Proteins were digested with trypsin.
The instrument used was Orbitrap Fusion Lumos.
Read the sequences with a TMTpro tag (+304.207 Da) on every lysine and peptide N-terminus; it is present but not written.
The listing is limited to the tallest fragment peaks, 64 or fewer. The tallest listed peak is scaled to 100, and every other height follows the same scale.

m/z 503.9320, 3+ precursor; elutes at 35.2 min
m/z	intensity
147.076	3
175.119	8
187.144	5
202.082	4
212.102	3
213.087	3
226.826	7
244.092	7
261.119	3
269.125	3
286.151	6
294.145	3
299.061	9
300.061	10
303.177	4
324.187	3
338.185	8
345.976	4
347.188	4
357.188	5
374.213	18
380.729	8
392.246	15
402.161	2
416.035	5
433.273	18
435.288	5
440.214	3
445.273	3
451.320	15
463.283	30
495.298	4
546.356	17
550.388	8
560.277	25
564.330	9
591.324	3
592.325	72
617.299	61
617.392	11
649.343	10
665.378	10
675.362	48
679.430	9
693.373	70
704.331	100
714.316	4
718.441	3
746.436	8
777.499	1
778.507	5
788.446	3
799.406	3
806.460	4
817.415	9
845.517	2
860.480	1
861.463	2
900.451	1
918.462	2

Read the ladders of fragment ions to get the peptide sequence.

Precursor (3+) at m/z 503.9320: neutral mass 1508.774 Da.

The y ions, taken from the C-terminus, build up from water plus a proton (19.018):
y1 175.119: +156.101 = R
y2 303.177: +128.058 = Q
y3 374.213: +71.036 = A
y 560.277: +186.064 = a mass that would fit W, or A + D, or E + G
y 617.299: +57.022 = G
y 704.331: +87.032 = S
y 817.415: +113.084 = L/I
y 918.462: +101.047 = T
Between the last y ion and the whole peptide (MH+): 591.32 = a mass that would fit T + W, after taking off the terminal +304.21

For the b series, read from the N-terminus and start from a proton (1.007):
b1 392.246: +391.239 = S with the terminal +304.21
b2 463.283: +71.037 = A
b3 592.325: +129.042 = E
b4 693.373: +101.048 = T
b5 806.460: +113.087 = L/I

That gives SAETLSG[186.064]AQR; these steps do not settle the rest. Read L as L or I.

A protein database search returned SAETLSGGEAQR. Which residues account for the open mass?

Gap 186.064 -> GE (186.064)
Whole peptide: calculated 1508.776 Da, measured 1508.774.

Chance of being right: 99%
Explained peaks: 175.12 y1+; 303.18 y2+; 374.21 y3+; 560.28 y5+; 617.30 y6+; 704.33 y7+; 817.42 y8+; 918.46 y9+; 392.25 b1+; 463.28 b2+; 592.33 b3+; 693.37 b4+; 806.46 b5+; 286.15 y2-NH3+; 357.19 y3-NH3+; 799.41 y8-H2O+; 900.45 y9-H2O+; 445.27 b2-H2O+; 675.36 b4-H2O+; 788.45 b5-H2O+; 435.29 a2+; 564.33 a3+; 665.38 a4+; 202.08 int(SGG); 244.09 int(GGE)